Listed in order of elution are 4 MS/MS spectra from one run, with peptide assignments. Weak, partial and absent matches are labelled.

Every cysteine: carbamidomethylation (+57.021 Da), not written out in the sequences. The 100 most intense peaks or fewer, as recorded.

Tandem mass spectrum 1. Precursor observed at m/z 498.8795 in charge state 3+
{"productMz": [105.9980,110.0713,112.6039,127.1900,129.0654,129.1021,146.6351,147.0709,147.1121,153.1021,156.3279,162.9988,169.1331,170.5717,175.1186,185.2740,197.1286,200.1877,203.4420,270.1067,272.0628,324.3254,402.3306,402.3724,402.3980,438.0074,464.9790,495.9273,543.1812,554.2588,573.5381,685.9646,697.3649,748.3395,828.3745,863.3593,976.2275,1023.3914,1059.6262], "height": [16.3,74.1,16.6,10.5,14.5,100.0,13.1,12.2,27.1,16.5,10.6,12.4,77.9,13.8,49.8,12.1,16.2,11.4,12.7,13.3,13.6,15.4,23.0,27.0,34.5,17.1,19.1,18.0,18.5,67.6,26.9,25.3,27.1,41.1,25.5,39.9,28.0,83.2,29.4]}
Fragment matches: no assignments
Proposed peptide: not identified
Neutral mass: 1493.617 Da

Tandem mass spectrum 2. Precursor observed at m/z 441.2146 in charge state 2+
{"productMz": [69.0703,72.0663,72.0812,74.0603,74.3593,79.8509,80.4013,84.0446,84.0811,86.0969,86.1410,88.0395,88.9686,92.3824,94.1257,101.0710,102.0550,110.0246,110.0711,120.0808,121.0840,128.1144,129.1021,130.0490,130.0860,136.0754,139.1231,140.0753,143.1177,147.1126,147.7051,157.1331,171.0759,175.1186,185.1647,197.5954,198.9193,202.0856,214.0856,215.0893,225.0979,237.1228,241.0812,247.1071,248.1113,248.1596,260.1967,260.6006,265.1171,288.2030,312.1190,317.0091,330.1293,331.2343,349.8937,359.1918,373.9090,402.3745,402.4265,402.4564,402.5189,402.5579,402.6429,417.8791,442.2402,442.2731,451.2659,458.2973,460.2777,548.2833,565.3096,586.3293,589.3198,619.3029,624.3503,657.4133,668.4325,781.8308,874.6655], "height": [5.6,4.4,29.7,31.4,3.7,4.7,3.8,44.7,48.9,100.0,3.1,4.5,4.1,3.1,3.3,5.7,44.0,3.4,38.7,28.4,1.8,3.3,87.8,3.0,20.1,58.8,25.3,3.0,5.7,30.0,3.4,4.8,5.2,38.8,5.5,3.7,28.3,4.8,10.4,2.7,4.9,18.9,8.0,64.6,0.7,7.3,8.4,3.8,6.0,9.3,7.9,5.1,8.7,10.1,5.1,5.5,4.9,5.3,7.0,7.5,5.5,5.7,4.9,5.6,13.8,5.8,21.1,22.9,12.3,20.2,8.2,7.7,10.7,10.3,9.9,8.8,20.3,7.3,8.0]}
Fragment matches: 147.1126: y1+ +K | 260.1967: y2+ +I | 331.2343: y3+ +A | 460.2777: y4+ +E | 589.3198: y5+ +E | 129.1021: y1-H2O+ | 130.0860: y1-NH3+ | 102.0550: a1+ | 265.1171: a2+ | 312.1190: int. EEA-H2O | 330.1293: int. EEA | 84.0446: imm(E-H2O) | 84.0811: imm(K-NH3) | 86.0969: imm(L/I) | 136.0754: imm(Y)
Proposed peptide: EYEEAIK 0.90
Chemical formula: C39H60N8O15
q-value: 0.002
Neutral mass: 880.415 Da

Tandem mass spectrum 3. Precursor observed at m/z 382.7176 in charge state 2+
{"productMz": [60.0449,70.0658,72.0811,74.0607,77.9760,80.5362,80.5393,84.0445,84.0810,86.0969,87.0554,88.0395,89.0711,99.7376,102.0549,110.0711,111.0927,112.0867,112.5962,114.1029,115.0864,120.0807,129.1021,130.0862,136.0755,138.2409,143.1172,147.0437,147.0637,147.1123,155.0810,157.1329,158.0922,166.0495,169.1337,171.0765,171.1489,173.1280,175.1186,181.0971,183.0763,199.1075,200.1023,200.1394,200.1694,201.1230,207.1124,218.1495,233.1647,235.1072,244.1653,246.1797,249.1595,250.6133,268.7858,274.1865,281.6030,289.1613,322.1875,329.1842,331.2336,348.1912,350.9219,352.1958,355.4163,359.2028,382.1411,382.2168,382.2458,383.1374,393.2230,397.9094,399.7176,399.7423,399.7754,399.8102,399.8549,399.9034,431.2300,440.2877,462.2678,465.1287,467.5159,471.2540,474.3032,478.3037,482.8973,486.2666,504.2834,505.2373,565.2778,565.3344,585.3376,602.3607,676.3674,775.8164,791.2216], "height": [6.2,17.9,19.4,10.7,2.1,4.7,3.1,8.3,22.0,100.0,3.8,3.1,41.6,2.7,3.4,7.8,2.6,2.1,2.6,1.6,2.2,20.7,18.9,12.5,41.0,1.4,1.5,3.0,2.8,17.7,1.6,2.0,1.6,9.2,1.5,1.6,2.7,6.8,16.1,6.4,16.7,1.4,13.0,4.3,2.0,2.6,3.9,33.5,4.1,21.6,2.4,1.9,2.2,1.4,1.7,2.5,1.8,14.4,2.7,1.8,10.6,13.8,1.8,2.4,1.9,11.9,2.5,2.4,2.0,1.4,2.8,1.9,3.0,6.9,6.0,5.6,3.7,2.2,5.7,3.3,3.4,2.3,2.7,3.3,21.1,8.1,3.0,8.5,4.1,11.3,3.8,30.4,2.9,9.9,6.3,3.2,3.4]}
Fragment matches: 147.1123: y1+ +K | 218.1495: y2+ +A | 331.2336: y3+ +I | 478.3037: y4+ +F | 565.3344: y5+ +S | 200.1023: b2+ +AQ | 129.1021: y1-H2O+ | 130.0862: y1-NH3+ | 200.1394: y2-H2O+ | 201.1230: y2-NH3+ | 676.3674: y6-NH3+ | 183.0763: b2-NH3+ | 348.1912: int. SFI | 60.0449: imm(S) | 84.0445: imm(Q-NH3) | 84.0810: imm(K-NH3) | 86.0969: imm(L/I) | 120.0807: imm(F)
Proposed peptide: AQSFIAK 0.90
Chemical formula: C35H57N9O10
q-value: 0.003
Neutral mass: 763.421 Da

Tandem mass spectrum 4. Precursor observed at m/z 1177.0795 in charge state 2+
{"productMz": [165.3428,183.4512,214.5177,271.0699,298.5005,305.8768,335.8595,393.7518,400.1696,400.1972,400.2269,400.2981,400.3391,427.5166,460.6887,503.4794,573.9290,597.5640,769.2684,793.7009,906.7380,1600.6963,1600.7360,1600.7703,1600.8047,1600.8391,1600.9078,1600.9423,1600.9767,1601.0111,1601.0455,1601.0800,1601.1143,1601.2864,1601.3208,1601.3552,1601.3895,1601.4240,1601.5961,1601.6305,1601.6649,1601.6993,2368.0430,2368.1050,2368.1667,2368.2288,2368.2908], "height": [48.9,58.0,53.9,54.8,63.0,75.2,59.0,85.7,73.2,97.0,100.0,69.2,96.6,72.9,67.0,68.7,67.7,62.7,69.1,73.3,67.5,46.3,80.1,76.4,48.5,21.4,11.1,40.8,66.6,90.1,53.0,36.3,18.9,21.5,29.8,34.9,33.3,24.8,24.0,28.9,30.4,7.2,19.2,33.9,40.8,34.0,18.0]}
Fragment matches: no assignments
Proposed peptide: no confident match
Neutral mass: 2352.144 Da

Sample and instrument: The biological source of the sample is Schistosoma mansoni. The protease used was trypsin. Acquisition instrument: Q Exactive HF.